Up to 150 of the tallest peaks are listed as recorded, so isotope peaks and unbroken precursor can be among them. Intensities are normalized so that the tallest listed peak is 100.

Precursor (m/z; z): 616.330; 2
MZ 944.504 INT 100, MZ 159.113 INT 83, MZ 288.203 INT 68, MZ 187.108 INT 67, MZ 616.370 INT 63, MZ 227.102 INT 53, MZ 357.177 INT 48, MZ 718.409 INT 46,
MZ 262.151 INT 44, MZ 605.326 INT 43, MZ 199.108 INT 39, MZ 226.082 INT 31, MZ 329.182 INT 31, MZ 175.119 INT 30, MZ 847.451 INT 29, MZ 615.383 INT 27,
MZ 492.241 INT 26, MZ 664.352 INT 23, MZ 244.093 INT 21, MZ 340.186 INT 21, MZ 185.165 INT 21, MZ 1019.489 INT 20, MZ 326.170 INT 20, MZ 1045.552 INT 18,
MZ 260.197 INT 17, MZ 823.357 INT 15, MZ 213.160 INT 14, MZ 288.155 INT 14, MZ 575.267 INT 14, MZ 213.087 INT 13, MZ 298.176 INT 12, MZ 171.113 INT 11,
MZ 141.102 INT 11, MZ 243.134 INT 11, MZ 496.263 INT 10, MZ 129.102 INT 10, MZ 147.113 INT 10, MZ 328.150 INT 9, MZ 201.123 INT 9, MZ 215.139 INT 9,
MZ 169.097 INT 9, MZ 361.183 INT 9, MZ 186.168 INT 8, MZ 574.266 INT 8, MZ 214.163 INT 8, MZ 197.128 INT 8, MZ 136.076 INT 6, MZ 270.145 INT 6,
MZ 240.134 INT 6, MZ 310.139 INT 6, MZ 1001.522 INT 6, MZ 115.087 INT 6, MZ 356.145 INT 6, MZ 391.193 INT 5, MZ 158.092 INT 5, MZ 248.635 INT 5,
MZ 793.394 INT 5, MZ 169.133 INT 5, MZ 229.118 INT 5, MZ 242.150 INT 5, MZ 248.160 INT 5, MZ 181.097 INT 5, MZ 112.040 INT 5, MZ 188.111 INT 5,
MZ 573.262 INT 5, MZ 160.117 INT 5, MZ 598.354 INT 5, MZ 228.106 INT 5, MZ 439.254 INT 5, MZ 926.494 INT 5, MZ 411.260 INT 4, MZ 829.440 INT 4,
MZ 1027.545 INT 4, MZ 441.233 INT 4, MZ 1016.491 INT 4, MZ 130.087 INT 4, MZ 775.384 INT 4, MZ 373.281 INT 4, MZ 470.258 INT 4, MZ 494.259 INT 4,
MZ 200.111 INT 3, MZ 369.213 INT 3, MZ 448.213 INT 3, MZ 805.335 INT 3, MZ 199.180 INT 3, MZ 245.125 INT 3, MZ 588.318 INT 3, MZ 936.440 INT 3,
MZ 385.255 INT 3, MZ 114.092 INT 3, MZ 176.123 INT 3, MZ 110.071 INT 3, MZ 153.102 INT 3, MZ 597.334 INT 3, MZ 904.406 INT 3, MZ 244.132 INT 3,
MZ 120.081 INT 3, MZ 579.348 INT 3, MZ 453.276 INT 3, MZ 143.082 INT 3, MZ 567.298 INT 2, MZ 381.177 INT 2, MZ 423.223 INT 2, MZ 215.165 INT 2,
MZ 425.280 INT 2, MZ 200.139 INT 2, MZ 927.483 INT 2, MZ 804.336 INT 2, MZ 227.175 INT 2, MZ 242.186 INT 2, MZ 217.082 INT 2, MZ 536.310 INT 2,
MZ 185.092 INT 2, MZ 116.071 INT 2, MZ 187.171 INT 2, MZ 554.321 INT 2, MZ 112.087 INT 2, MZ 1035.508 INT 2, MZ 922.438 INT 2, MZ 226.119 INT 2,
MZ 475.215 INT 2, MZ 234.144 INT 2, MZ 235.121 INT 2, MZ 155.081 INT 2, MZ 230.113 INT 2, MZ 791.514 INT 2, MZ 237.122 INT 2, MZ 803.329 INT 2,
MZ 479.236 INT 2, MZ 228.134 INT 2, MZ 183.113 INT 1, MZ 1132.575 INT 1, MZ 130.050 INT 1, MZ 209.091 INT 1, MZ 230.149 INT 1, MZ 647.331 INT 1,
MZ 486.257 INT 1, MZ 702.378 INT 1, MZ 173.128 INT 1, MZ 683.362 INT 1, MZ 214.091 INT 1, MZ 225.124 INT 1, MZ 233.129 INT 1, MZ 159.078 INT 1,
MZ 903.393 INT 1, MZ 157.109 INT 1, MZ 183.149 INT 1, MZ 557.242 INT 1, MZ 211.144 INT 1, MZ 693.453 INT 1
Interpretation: SVTPEIITESR
Assignment confidence: secure, 99%
Modified residues: none
Chemical formula: C52H90N14O20
Bonds covered: 9 of 10
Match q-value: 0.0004
Measured neutral mass: 1230.645 Da
Order not fixed by the main ion series: S1-V2
Annotation:
imm R-NH3	112.087
y1-H2O	157.109
y1-NH3	158.092
a2	159.113
a2 isotope	160.117
b2-H2O	169.097
TP-CO internal	171.113
VT-CO internal	173.128
y1	175.119
y1 isotope	176.123
TP-H2O internal	181.097
VT-H2O internal	183.113
b2	187.108
b2 isotope	188.111
IT-H2O internal	197.128
TP internal	199.108
II-CO internal	199.180
TP internal isotope	200.111
VT internal	201.123
PE-H2O internal	209.091
IT internal	215.139
ES internal	217.082
EI-H2O internal	225.124
PE internal	227.102
II internal	227.175
PE internal isotope	228.106
EI internal	243.134
y2-NH3	245.125
y2	262.151
b3-H2O	270.145
b3	288.155
VTP internal	298.176
TPE-H2O internal	310.139
TPE internal	328.150
PEI internal	340.186
y3	391.193
TPEI internal	441.233
y4-NH3	475.215
y4	492.241
PEIIT internal	554.321
y5	605.326
PEIITE internal	683.362
y6	718.409
y7-H2O	829.440
y7	847.451
y8-H2O	926.494
y8-NH3	927.483
y8	944.504
y9-H2O	1027.545
y9	1045.552

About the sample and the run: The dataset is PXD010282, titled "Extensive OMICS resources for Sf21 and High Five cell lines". Species in the dataset: Spodoptera frugiperda and Trichoplusia ni. Digestion protease: trypsin. Fragment peaks have been charge-reduced to 1+ wherever their charge could be determined.